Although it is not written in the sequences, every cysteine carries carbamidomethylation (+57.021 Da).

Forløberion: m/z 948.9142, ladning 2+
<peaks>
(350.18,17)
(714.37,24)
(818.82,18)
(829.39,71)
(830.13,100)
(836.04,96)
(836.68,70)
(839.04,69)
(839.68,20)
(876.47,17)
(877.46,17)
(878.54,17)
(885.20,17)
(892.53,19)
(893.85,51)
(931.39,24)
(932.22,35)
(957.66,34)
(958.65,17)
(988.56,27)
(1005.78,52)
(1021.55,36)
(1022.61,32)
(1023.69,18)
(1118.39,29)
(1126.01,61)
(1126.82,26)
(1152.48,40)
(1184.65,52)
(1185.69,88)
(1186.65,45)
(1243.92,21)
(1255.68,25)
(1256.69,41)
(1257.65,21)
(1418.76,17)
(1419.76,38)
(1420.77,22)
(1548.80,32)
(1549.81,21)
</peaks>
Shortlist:
  YWEYAYEDSMDLIAK 90%
PTMs: none | Mass error: -7.9 ppm | Bonds covered: 6 of 14 | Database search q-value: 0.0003 | Neutral mass: 1895.814 Da
Peak annotations: 1184.65 y10, 1021.55 y9, 1255.68 y11, 892.53 y8, 1418.76 y12, 350.18 b2, 876.47 b6

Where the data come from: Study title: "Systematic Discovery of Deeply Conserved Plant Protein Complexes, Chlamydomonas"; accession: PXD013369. This sample is of Chlamydomonas reinhardtii origin. Sample conditions: run type: fraction series; strain: UTEX 2337 (cell wall-less); material: whole cells; extract: nuclear extract (CelLytic PN kit); method: size exclusion fractionation (BioSep-SEC-s4000), Orbitrap Fusion; fraction: 34. Enzyme: trypsin. Fragments were measured at unit resolution, so match them within 0.5 m/z.